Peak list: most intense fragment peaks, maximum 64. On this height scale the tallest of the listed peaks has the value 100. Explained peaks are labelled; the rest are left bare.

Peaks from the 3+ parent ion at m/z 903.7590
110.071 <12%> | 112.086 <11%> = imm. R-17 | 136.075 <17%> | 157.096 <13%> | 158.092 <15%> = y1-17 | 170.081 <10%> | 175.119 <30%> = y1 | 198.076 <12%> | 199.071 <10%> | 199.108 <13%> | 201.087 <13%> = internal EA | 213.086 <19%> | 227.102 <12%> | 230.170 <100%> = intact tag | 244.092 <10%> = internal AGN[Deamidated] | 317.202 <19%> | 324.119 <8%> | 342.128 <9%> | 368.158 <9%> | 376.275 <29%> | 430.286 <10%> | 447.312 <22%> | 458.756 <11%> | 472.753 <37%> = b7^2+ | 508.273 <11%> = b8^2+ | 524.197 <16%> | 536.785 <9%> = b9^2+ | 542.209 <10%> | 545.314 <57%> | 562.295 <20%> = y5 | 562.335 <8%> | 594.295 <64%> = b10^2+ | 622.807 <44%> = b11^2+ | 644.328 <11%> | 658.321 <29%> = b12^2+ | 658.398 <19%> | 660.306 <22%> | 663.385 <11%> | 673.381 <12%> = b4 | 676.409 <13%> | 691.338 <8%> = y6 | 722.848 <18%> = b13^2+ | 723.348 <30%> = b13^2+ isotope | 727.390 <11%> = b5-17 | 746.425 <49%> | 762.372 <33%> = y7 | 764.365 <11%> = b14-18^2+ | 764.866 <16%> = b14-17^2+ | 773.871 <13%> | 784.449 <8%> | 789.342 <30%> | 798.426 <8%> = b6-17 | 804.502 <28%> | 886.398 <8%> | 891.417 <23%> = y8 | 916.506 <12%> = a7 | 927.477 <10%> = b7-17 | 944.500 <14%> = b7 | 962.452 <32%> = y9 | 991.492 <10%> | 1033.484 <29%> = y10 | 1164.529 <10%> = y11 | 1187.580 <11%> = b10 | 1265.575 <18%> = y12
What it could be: {"[TMT6plex]-ARSEAAEAGN[Deamidated]GAETMAAEAESAQTR": "99%"}
PTMs: a TMT 6/10/11-plex tag on the N-terminus and deamidation on N10
Elemental formula: C104[13C]4H178N33[15N]O45S
Monoisotopic mass: 2708.2511 Da
Precursor error: +1.5 ppm
Explained intensity: 56%
Bond coverage: 16 of 24
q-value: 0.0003
From protein: A-kinase anchor protein 8 (AKAP8, O43823)

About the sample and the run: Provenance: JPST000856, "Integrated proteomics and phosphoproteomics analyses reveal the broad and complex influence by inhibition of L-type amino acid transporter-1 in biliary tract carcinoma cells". The sample originates from Homo sapiens. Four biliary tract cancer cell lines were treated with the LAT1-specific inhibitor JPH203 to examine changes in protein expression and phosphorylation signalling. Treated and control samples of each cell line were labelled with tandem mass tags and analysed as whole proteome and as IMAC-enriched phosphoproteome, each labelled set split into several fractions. Sample details: strain: HuCCT1; material: biliary tract cancer cells; extract: whole proteome. The peptides come from proteins digested with trypsin. The experiment used Q Exactive as its mass spectrometer.